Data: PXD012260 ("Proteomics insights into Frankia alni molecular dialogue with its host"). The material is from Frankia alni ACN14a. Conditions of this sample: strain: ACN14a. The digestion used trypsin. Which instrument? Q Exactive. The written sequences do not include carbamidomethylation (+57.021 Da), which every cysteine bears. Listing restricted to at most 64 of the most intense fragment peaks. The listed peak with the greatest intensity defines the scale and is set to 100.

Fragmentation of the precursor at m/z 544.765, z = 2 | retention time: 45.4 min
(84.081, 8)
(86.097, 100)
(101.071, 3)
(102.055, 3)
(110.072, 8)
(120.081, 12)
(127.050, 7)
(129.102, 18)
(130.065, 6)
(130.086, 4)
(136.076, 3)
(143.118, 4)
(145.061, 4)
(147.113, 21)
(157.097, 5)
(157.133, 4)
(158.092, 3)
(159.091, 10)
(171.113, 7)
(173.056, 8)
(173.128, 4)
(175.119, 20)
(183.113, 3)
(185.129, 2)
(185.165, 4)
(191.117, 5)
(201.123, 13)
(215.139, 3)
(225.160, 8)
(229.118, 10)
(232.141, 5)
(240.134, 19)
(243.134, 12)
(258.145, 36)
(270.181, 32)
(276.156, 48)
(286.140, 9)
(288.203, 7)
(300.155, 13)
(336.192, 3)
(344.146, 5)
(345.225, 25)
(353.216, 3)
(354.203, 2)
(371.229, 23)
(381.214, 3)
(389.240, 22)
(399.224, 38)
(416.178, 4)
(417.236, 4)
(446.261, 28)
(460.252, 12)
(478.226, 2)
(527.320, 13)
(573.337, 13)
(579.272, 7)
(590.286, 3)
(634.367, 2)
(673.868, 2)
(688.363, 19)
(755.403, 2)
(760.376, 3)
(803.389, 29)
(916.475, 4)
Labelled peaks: 175.119 [y1+ +R] | 288.203 [y2+ +L] | 345.225 [y3+ +G] | 460.252 [y4+ +D] | 573.337 [y5+ +L] | 688.363 [y6+ +D] | 803.389 [y7+ +D] | 916.475 [y8+ +L] | 173.056 [b2+ +GD] | 286.140 [b3+ +L] | 158.092 [y1-NH3+] | 145.061 [a2+] | 258.145 [a3+] | 344.146 [internal DLD] | 399.224 [internal LDGL] | 86.097 [imm(L/I)]
Call: GDLDDLDGLR (almost certain, 99%)
Formula: C44H73N13O19 | Monoisotopic mass: 1087.5146 Da | Matched intensity: 44% | Protein's organism: Frankia alni